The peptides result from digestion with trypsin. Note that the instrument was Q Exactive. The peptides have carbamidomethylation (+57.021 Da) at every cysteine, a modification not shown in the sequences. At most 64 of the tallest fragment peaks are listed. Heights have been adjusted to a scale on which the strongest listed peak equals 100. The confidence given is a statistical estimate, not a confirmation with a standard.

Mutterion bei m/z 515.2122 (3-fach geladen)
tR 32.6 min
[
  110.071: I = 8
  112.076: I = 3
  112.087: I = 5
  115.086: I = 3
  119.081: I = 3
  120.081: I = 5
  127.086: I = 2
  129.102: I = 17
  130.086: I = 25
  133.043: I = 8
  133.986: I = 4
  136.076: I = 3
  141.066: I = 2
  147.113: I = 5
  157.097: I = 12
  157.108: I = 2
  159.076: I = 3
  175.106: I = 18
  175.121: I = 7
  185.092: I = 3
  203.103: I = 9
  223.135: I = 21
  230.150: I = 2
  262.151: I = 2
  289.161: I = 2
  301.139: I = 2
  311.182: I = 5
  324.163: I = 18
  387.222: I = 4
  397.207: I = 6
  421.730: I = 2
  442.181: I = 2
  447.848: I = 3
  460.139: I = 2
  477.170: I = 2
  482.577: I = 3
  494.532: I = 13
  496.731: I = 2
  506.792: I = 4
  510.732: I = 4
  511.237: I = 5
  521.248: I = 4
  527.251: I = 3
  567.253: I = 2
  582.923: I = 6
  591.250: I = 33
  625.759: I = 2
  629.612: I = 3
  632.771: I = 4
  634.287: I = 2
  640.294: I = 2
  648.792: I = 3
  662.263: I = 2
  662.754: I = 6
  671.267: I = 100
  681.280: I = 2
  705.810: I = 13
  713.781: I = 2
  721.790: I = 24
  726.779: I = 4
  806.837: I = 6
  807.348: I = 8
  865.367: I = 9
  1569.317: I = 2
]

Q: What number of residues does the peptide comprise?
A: It contains 12 residues.

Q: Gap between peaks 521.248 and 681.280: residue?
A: For a gap of 160.032, the match is cysteine (C) with carbamidomethylation, with residue mass 160.031.

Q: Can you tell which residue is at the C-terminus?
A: Arginine, i.e. R.

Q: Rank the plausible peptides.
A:
1. TTCCRPSCCVSR (confidence 0.99)

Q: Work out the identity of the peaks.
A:
imm(R-NH3) 112.087
imm(C(cam)) 133.043
y1-H2O 157.108
a2 175.106
y1 175.121
b2-H2O 185.092
b2 203.103
y2 262.151
y10^3 447.848
int CCR 477.170
y8^2 511.237
y4 521.248
y9^2 591.250
y10-H2O^2 662.263
y10-NH3^2 662.754
y10^2 671.267
y5 681.280
y11^2 721.790
y7 865.367